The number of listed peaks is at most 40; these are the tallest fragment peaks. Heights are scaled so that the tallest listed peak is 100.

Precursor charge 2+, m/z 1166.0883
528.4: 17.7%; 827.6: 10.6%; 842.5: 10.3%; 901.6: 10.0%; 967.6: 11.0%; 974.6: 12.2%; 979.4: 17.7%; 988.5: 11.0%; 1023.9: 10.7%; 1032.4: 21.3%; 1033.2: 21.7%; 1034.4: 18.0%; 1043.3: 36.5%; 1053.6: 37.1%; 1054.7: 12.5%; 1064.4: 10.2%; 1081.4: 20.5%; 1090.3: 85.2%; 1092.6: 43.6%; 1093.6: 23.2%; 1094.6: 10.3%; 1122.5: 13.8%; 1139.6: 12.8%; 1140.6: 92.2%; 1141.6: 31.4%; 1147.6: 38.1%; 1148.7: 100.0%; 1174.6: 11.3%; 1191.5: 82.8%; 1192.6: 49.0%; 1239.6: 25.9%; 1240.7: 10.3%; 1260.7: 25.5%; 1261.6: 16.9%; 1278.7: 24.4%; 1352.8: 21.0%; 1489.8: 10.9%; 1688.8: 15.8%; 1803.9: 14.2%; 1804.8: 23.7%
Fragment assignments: {"528.4": "y4", "827.6": "y7", "1053.6": "y9", "1140.6": "y10", "1239.6": "y11", "1352.8": "y12", "1489.8": "y13", "974.6": "y17(2+)", "1043.3": "y18(2+)", "842.5": "b7", "979.4": "b8", "1092.6": "b9", "1191.5": "b10", "1278.7": "b11", "1688.8": "b15", "1803.9": "b16", "1090.3": "b19(2+)", "1122.5": "y10-H2O", "1174.6": "b10-NH3", "1260.7": "b11-H2O", "1054.7": "y9 isotope", "1093.6": "b9 isotope", "1141.6": "y10 isotope", "1192.6": "b10 isotope", "1240.7": "y11 isotope", "1261.6": "b11-H2O isotope"}
Peptide matches:
1) FVHSENQHLVSPEALDFLDK[+6.0201] - 0.99
Monoisotopic mass: 2330.1638 Da
Protein: Casein kinase II subunit alpha (Csnk2a1, Q60737)
Protein positions: 284-303
Species: Mus musculus
Residues whose order the peaks leave open: F1-V2, S4-Q7, P12-E13, A14-L15, F17-D19

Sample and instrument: organism=Mus musculus. Conditions of this sample: strain: TtT/GF; material: cultured cells; silac mix: vehicle (light) and SB431542 TGFβ receptor I inhibitor (heavy); fraction: fraction 5. Digestion enzyme: trypsin. The measurements were made on LTQ Orbitrap. Expect fragment mass errors of up to 0.5 m/z.